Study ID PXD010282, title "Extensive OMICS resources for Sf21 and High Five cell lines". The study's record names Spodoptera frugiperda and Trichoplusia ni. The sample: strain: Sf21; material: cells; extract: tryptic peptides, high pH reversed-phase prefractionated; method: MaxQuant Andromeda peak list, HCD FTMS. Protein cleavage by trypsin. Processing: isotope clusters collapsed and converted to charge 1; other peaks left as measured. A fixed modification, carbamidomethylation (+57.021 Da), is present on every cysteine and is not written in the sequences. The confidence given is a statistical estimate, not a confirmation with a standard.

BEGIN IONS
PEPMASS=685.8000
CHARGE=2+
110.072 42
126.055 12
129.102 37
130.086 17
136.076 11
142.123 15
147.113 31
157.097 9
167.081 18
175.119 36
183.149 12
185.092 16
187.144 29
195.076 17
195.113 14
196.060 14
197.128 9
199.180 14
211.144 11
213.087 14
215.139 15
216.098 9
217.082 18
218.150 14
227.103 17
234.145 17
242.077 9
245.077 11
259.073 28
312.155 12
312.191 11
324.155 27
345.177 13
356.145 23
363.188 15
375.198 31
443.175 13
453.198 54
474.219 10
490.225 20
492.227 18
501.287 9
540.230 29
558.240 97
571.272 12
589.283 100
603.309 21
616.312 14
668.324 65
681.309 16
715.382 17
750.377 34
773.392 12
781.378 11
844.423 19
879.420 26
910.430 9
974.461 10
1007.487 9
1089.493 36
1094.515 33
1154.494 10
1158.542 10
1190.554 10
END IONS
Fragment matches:
m/z 175.119: y1
m/z 375.198: y3
m/z 490.225: y4
m/z 603.309: y5
m/z 750.377: y6
m/z 879.420: y7
m/z 1007.487: y8
m/z 1094.515: y9
m/z 213.087: b2-CH4SO
m/z 259.073: b2-H2O
Possible peptides:
- EM(ox)SQEFLDAER (99%)
Modifications: oxidation on M2; Elemental formula: C56H87N15O23S; Monoisotopic mass: 1369.5820 Da; Intensity explained: 18%; Cleavages seen: 8 of 10; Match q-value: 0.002